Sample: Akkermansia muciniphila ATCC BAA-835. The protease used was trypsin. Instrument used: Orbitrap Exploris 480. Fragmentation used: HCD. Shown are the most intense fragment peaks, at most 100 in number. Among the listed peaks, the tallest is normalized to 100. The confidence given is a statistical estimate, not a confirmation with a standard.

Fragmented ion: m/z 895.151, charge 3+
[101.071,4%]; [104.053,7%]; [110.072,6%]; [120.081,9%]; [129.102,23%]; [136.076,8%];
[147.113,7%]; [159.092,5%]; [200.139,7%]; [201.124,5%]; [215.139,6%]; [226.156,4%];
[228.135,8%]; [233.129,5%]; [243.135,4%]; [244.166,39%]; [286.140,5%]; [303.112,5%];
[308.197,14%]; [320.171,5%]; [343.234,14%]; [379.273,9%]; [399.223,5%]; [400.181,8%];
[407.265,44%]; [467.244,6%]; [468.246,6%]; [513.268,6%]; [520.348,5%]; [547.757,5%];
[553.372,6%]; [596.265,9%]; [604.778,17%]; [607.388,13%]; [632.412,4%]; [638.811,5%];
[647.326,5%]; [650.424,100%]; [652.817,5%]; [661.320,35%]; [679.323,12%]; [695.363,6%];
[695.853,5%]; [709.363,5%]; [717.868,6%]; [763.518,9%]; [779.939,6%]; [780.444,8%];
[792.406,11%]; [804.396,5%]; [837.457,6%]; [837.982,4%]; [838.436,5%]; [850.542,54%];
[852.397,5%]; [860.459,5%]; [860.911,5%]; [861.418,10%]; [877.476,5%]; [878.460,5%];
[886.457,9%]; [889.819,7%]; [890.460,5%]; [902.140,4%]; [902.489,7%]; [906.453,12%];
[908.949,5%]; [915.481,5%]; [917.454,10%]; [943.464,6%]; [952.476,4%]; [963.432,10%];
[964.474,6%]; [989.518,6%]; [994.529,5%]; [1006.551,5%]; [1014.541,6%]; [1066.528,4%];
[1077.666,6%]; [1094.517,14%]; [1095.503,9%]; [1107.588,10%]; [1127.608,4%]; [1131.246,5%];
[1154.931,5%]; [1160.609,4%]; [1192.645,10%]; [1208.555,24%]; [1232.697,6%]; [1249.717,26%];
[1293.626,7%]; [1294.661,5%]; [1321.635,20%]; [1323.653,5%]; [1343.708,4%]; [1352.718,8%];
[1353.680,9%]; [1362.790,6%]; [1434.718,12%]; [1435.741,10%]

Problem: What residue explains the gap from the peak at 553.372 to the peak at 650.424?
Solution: The gap amounts to 97.052; the matching residue is proline (P) at residue mass 97.053.

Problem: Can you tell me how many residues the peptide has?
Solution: The peptide has 24 residues.

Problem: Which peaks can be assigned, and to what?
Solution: y1 at 147.113; y2 at 244.166; y3 at 343.234; y5 at 553.372; y6 at 650.424; y7 at 763.518; y8 at 850.542; y10 at 1077.666; y12 at 1249.717; y13 at 1362.790; b2 at 320.171; b3 at 467.244; b5 at 679.323; b6 at 792.406; b7 at 906.453; b9 at 1094.517; b9 2+ at 547.757; b10 at 1208.555; b10 2+ at 604.778; b11 at 1321.635; b11 2+ at 661.320; b12 at 1434.718; b12 2+ at 717.868; b15 2+ at 860.911; b16 2+ at 917.454; y1-H2O at 129.102; y2-H2O at 226.156; y12-NH3 at 1232.697; b10-NH3 2+ at 596.265; b11-NH3 2+ at 652.817; b12-NH3 2+ at 709.363; b15-NH3 2+ at 852.397; b16-NH3 2+ at 908.949; int IN-CO at 200.139; int IS at 201.124; int IN at 228.135; int LGD at 286.140; int NGM at 303.112; int LPP at 308.197; int LLGD at 399.223; int DING at 400.181; int PPIV at 407.265; immonium M at 104.053; immonium F at 120.081; immonium Y at 136.076; b15 2+ M+1 at 861.418

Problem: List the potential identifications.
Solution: YRFPDINGMNLLGDNISLPPIVPK (firm, 99%)

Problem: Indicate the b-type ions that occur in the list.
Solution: b2, b3, b5, b6, b7, b9, b10, b11, b12, b15 and b16.

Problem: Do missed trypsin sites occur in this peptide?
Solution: 1, after R2.

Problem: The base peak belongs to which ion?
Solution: Ion y6 is the peak at m/z 650.424: the last 6 residues (PPIVPK), charge 1+.

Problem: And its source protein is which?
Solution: Uncharacterized protein (Amuc_1219, B2URF9), residues 24 to 47.